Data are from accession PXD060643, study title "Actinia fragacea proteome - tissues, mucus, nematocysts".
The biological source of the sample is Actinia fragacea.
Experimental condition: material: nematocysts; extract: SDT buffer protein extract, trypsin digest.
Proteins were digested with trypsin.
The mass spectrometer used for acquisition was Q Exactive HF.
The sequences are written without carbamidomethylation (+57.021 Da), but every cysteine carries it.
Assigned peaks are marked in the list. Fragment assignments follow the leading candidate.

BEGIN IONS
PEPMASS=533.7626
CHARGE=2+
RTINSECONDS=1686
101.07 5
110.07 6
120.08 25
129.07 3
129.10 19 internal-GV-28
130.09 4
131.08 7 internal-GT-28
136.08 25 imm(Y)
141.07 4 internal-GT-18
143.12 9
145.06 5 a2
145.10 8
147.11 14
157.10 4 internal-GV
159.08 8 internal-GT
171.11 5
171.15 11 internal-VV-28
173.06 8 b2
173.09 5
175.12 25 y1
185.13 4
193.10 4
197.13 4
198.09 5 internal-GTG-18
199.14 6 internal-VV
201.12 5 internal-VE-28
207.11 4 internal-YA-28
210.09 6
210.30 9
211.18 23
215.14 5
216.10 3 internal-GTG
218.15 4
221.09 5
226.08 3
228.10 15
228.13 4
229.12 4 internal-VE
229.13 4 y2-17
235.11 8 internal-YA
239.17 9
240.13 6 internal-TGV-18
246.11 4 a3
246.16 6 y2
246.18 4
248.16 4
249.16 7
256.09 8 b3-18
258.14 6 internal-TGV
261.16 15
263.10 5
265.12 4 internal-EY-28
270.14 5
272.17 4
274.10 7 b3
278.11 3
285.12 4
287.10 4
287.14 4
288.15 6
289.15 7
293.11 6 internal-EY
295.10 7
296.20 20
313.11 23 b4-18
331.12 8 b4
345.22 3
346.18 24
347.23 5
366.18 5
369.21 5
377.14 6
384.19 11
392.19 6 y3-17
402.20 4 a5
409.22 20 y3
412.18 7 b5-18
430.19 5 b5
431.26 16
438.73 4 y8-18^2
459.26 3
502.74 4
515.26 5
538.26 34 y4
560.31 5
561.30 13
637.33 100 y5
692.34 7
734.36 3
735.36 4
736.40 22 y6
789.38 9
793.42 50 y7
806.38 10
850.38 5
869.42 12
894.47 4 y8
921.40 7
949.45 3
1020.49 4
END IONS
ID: DGTGVVEYAR
Confidence in the match: very strong, 99%
Next best: none
Mods: none
Molecular formula: C45H71N13O17
Monoisotopic mass: 1065.5091 Da
Mass error: +1.5 ppm
Matched intensity: 52%
Cleavages seen: 8 of 9
Another precursor seems to contribute: FDNMSEVAR (2+, m/z 534.74): b2 263.10, y3 345.22, b3 377.14, y5 561.30, y6 692.34, y7 806.38, y8 921.40